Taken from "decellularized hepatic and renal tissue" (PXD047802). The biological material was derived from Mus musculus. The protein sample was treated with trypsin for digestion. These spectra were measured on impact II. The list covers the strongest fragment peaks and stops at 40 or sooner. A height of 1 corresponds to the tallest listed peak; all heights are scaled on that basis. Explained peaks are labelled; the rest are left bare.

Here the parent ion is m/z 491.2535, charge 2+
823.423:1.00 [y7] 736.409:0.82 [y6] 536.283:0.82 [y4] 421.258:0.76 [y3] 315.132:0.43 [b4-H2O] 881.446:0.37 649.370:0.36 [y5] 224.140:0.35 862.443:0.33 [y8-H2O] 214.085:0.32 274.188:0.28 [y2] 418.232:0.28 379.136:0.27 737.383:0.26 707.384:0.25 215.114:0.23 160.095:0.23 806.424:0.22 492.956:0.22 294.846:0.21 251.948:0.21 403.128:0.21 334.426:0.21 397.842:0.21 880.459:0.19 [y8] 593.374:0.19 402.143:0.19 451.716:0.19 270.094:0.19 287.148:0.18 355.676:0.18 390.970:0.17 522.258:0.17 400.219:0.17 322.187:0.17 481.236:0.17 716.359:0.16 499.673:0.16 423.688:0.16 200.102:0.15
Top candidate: TGSSLDFVR [confident, 99%]
Modifications: none | Calculated monoisotopic mass: 980.4927 Da | Backbone bonds with an ion: 7 of 8 | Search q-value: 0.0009 | Protein match: Collagen alpha-3(VI) chain (Col6a3, E9PWQ3) | Measured neutral mass: 980.492 Da | Peptide ends: one end was not made by the enzyme | Order not fixed by the main ion series: V8-R9